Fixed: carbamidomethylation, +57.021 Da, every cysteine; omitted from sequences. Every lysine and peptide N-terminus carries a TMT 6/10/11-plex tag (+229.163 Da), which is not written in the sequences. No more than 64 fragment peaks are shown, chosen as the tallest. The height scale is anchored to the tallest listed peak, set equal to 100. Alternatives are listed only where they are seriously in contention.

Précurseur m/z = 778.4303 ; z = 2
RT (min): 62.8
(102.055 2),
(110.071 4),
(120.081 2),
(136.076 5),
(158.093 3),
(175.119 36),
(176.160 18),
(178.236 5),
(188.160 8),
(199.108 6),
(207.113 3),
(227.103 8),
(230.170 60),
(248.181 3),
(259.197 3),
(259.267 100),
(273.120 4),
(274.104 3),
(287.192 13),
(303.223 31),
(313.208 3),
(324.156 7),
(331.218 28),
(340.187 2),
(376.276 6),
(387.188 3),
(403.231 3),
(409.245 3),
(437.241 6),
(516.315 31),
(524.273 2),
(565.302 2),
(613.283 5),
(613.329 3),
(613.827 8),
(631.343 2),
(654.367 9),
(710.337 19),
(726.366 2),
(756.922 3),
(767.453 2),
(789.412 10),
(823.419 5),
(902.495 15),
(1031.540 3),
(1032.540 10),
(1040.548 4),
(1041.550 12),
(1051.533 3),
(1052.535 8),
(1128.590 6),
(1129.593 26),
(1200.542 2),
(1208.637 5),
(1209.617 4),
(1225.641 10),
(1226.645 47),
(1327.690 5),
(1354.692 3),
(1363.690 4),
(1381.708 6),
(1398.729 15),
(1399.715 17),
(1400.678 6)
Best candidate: TPPELSADIIDR
Posterior probability: 99%
Other possibilities: nothing close
Modified residues: only the fixed ones
Formula: C65[13C]4H115N16[15N]O23
Mass error: +0.3 ppm
Matched intensity: 42%
Backbone bonds with an ion: 9 of 11
From protein: Cell shape-determining protein Mbl (mbl, P39751)
Organism: Bacillus subtilis
Neutral mass: 1554.846 Da
Annotated peaks:
102.055 → imm E
158.093 → y1-NH3
175.119 → y1
230.170 → whole tag
273.120 → y2-NH3
274.104 → int SAD
303.223 → a1
324.156 → int PPE
331.218 → b1
340.187 → int PEL
387.188 → int LSAD
403.231 → y3
437.241 → int PPEL
516.315 → y4
524.273 → int PPELS
613.283 → int PELSAD
613.329 → y11++
631.343 → y5
654.367 → b4
767.453 → b5
789.412 → y7
902.495 → y8
1031.540 → y9
1040.548 → b8
1128.590 → y10
1225.641 → y11

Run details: This sample is of Bacillus subtilis PY79 origin. Sample details: strain: PY79; material: mature spores; extract: high pH reversed-phase peptide fraction; fraction: 2. Proteolysis was carried out with trypsin. The measurements were made on Orbitrap Fusion.